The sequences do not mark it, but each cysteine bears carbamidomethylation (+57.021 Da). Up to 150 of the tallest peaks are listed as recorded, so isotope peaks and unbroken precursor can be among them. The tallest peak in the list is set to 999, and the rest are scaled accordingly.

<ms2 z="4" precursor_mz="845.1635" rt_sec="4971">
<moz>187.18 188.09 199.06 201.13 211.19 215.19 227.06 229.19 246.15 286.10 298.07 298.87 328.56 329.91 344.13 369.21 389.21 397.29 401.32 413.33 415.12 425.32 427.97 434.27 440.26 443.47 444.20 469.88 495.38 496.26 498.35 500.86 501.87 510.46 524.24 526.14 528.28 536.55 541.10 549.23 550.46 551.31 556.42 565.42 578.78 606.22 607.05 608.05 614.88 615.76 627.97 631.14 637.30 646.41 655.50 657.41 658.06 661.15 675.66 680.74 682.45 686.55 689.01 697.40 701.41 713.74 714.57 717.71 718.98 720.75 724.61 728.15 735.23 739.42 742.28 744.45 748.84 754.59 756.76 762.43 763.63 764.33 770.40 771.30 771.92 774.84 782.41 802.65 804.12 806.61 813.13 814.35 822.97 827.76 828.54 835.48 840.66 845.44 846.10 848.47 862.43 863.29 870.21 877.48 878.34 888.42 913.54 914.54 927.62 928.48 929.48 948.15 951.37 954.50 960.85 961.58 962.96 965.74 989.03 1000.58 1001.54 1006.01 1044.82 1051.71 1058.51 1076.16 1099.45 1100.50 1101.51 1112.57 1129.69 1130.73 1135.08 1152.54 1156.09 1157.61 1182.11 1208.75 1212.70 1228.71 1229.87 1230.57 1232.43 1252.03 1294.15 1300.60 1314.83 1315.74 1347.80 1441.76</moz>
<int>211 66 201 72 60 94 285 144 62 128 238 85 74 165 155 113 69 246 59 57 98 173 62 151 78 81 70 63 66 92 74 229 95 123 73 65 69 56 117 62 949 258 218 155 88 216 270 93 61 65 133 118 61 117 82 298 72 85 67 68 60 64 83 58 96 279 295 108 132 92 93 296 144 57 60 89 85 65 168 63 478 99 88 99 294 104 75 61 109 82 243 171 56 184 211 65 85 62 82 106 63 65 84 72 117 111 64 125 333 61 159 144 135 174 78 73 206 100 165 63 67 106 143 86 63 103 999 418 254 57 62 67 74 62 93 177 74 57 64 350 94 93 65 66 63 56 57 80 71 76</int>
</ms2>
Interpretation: VEDALSAARDEAPEAVVLDITLPDGSGHDVCR (98%)
Modifications: only the fixed ones; Monoisotopic mass: 3376.6205 Da; Precursor mass error: +1.3 ppm; Matched intensity: 26%; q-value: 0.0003; Neutral mass: 3376.625 Da
Fragment ions:
434.27	y3
549.23	y4
1099.45	y10
550.46	y10 2+
1212.70	y11
657.41	y12 2+
877.48	y16 2+
229.19	b2
344.13	b3
415.12	b4
528.28	b5
913.54	b9
1157.61	b11
1228.71	b12
763.63	b15 2+
813.13	b16 2+
862.43	b17 2+
211.19	b2-H2O
739.42	b8-H2O
201.13	a2
1100.50	y10 isotope
1229.87	b12 isotope

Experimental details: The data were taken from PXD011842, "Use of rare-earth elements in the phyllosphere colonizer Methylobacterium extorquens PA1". The biological material was derived from Methylorubrum extorquens PA1. Sample details: strain: PA1; material: bacterial cells. The proteins were cleaved with trypsin. Acquired on Orbitrap Fusion with HCD. Fragment tolerance: 0.5 m/z.